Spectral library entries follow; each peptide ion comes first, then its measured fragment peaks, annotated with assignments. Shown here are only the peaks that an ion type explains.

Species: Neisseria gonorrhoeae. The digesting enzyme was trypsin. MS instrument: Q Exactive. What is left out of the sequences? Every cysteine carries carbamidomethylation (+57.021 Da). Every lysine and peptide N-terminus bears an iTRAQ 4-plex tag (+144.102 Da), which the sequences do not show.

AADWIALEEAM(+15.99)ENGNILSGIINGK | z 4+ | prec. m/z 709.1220
145.108; 356 [intact tag]
291.215; 352 [y1]
348.236; 366 [y2]
402.210; 579 [b3]
445.254; 117 [y3-NH3]
462.279; 693 [y3]
560.296; 104 [a4]
575.363; 476 [y4]
588.288; 704 [b4]
701.366; 745 [b5]
772.410; 1000 [b6]
814.485; 98 [y7-H2O]
832.508; 258 [y7]
885.501; 261 [b7]
945.588; 86 [y8]
1014.539; 269 [b8]
Estimated confidence: 99%

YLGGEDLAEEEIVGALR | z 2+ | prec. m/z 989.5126
145.109; 641 [intact tag]
158.093; 100 [y1-NH3]
175.119; 378 [y1]
271.176; 45 [y2-NH3]
280.179; 222 [a1]
288.203; 45 [y2]
308.172; 491 [b1]
359.120; 40 [GGED internal]
416.261; 151 [y4]
421.258; 156 [b2]
478.280; 164 [b3]
515.332; 134 [y5]
535.300; 124 [b4]
628.414; 221 [y6]
664.340; 220 [b5]
757.452; 267 [y7]
779.369; 898 [b6]
864.461; 40 [a7]
886.508; 235 [y8]
892.453; 293 [b7]
963.483; 157 [b8]
1015.548; 322 [y9]
1086.581; 566 [y10]
1092.528; 144 [b9]
1199.676; 1000 [y11]
1297.686; 55 [y12-NH3]
1314.684; 317 [y12]
1350.634; 133 [b11]
1443.720; 61 [y13]
1500.756; 568 [y14]
1557.780; 821 [y15]
1670.863; 657 [y16]
Estimated confidence: 99%

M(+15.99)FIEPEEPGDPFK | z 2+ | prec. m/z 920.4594
145.109; 64 [intact tag]
227.102; 22 [EP internal]
270.107; 26 [PGD internal]
291.215; 261 [y1]
292.145; 129 [b1]
338.135; 11 [EPE-H2O internal]
356.145; 38 [EPE internal]
375.215; 90 [b2-CH4SO]
411.218; 29 [a2]
438.283; 133 [y2]
439.214; 116 [b2]
488.300; 112 [b3-CH4SO]
517.327; 24 [y3-H2O]
524.302; 73 [a3]
535.337; 1000 [y3]
552.297; 106 [b3]
617.341; 210 [b4-CH4SO]
625.247; 44 [PEEPGD internal]
650.365; 15 [y4]
653.344; 14 [a4]
681.339; 179 [b4]
804.437; 257 [y6]
843.437; 15 [b6-CH4SO]
907.431; 21 [b6]
915.469; 27 [y7-H2O]
1036.479; 30 [b7]
1159.578; 220 [y9]
1241.583; 31 [b10-CH4SO]
1305.584; 16 [b10]
1548.776; 17 [y12]
Estimated confidence: 99%

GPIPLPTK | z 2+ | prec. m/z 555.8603
145.109; 34 [intact tag]
174.136; 59 [a1]
183.149; 97 [PI-CO internal]
202.131; 89 [b1]
211.144; 46 [PI internal]
291.215; 220 [y1]
299.183; 22 [b2]
374.251; 22 [y2-H2O]
384.273; 368 [a3]
392.263; 130 [y2]
412.268; 292 [b3]
471.306; 58 [y3-H2O]
489.316; 1000 [y3]
509.316; 22 [b4]
594.408; 27 [a5]
602.398; 106 [y4]
622.403; 49 [b5]
681.445; 17 [y5-H2O]
699.452; 517 [y5]
812.536; 14 [y6]
909.589; 29 [y7]
1110.710; 215 [precursor]
Estimated confidence: 99%

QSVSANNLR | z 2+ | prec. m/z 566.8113
145.109; 346 [intact tag]
158.093; 54 [y1-NH3]
175.119; 353 [y1]
245.175; 77 [a1]
271.174; 67 [y2-NH3]
288.204; 55 [y2]
459.270; 78 [b3]
558.300; 105 [precursor-NH3++]
674.355; 269 [y6]
773.428; 106 [y7]
845.434; 89 [b7]
860.459; 1000 [y8]
Estimated confidence: 98%

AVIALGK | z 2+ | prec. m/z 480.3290
143.118; 42 [LG-CO internal]
145.109; 388 [intact tag]
157.134; 34 [IA-CO internal]
171.113; 55 [LG internal]
185.129; 44 [IA internal]
185.165; 44 [VI-CO internal]
188.152; 341 [a1]
213.160; 63 [VI internal]
216.147; 674 [b1]
242.150; 16 [ALG internal]
284.197; 167 [VIA internal]
287.221; 226 [a2]
291.216; 568 [y1]
315.215; 730 [b2]
348.237; 1000 [y2]
355.234; 55 [IALG internal]
400.307; 118 [a3]
428.300; 350 [b3]
461.321; 736 [y3]
499.336; 308 [b4]
532.359; 1000 [y4]
612.424; 30 [b5]
645.443; 565 [y5]
744.511; 330 [y6]
959.657; 524 [precursor]
Estimated confidence: 99%